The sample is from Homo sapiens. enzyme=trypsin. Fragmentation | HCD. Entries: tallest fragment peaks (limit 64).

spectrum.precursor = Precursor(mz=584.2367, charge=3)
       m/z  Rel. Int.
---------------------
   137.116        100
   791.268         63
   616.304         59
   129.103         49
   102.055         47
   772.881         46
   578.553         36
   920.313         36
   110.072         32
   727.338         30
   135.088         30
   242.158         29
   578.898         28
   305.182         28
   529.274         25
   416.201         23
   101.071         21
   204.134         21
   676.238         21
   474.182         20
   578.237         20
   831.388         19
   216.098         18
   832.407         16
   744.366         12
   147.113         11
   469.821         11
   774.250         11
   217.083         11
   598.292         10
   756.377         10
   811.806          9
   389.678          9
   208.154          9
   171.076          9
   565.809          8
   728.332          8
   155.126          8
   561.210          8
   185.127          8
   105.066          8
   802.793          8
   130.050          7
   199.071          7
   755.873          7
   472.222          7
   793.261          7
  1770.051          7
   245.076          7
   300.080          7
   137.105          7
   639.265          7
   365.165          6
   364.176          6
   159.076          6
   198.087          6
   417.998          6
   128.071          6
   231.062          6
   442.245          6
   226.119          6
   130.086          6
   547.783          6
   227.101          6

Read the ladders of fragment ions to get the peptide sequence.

The neutral mass of the precursor (m/z 584.2367, 3+) is 1749.688 Da.

Starting from water plus a proton (19.018), the y series reads from the C-terminus:
y1 147.113: +128.095 = K
y2 204.134: +57.021 = G
y3 305.182: +101.048 = T
y4 442.245: +137.063 = H
y5 529.274: +87.029 = S
y6 616.304: +87.030 = S
y7 744.366: +128.062 = Q
y8 831.388: +87.022 = S
Gap between the last y ion and the whole peptide (MH+): 919.31 = a gap, left open

Starting from a proton (1.007), the b series reads from the N-terminus:
b? 474.182: +473.175 = a gap, left open
b? 561.210: +87.028 = S
b? 676.238: +115.028 = D
b? 791.268: +115.030 = D
b? 920.313: +129.045 = E

So far the sequence reads <gap 473.175>SDDESQSSHTGK, with masses in place of the unread parts.

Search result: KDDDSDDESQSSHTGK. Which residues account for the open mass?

473.175 = KDDD (calculated 473.176)
Calculated mass 1749.693 Da; observed 1749.688 Da.

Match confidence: 99%
Peak labels: b7 at 791.268 | y6 at 616.304 | y1-H2O at 129.103 | Imm-E at 102.055 | precursor-NH3^3+ at 578.553 | b8 at 920.313 | Imm-H at 110.072 | y7-NH3 at 727.338 | y3 at 305.182 | y5 at 529.274 | y8^2+ at 416.201 | Imm-Q at 101.071 | y2 at 204.134 | b6 at 676.238 | b4 at 474.182 | precursor-H2O^3+ at 578.237 | y8 at 831.388 | int. SQ at 216.098 | y7 at 744.366 | y1 at 147.113 | b7-NH3 at 774.250 | int. ES at 217.083 | y6-H2O at 598.292 | y15^2+ at 811.806 | b3-H2O^2+ at 171.076 | b5 at 561.210 | b15^2+ at 802.793 | int. ES-H2O at 199.071 | int. DE at 245.076 | y12^2+ at 639.265 | y7-NH3^2+ at 364.176 | int. TG at 159.076 | int. SQ-H2O at 198.087 | int. DD at 231.062 | y4 at 442.245 | b2-H2O at 226.119 | y1-NH3 at 130.086 | b2-NH3 at 227.101